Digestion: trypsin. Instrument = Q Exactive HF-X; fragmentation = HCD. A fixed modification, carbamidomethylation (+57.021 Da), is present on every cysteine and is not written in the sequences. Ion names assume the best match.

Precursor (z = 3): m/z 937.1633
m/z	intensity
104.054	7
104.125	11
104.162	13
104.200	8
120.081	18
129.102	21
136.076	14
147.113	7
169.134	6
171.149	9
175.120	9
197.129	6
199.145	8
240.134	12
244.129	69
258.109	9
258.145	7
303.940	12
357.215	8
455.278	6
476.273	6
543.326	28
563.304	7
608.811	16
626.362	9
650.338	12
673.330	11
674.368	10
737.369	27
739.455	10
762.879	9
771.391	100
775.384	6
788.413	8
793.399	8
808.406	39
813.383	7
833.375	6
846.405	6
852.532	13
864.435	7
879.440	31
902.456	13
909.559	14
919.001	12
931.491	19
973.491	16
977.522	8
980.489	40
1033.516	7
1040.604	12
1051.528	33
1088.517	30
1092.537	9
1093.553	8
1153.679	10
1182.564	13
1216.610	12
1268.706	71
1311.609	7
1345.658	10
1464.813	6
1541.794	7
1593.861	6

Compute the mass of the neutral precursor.
A neutral mass of 2808.468 Da follows from (m/z − 1.00728) × 3.

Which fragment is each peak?
m/z 175.120: y1 +R
m/z 543.326: y5
m/z 674.368: y6 +M
m/z 788.413: y7 +N
m/z 902.456: y8 +N
m/z 973.491: y9 +A
m/z 1088.517: y10 +D
m/z 1216.610: y11 +K
m/z 608.811: y11++
m/z 1345.658: y12 +E
m/z 673.330: y12++
m/z 1541.794: y14 +PV
m/z 771.391: y14++
m/z 626.362: b6
m/z 739.455: b7 +L
m/z 852.532: b8 +L
m/z 909.559: b9 +G
m/z 455.278: b9++
m/z 1040.604: b10 +M
m/z 1153.679: b11 +L
m/z 1268.706: b12 +D
m/z 1464.813: b14 +PV
m/z 1593.861: b15 +E
m/z 919.001: b17++ +KD
m/z 762.879: y14-NH3++
m/z 931.491: p-NH3+++
m/z 169.134: PV-CO internal
m/z 197.129: PV internal
m/z 244.129: KD internal
m/z 357.215: VEK internal
m/z 104.054: immonium M

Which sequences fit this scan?
GRDLAILLGMLDPVEKDANNMPVTAR (99%)
Likely interfering peptide: EKLCYVALDFEQEMATAASSSSLEK, charge 3, m/z 936.44; its peaks: y1 147.113, b2 258.145, y4 476.273, y5 563.304, y6 650.338, y7 737.369, y8 808.406, b7 864.435, y9 879.440, y10 980.489, y11 1051.528, b9 1092.537, y12 1182.564, y13 1311.609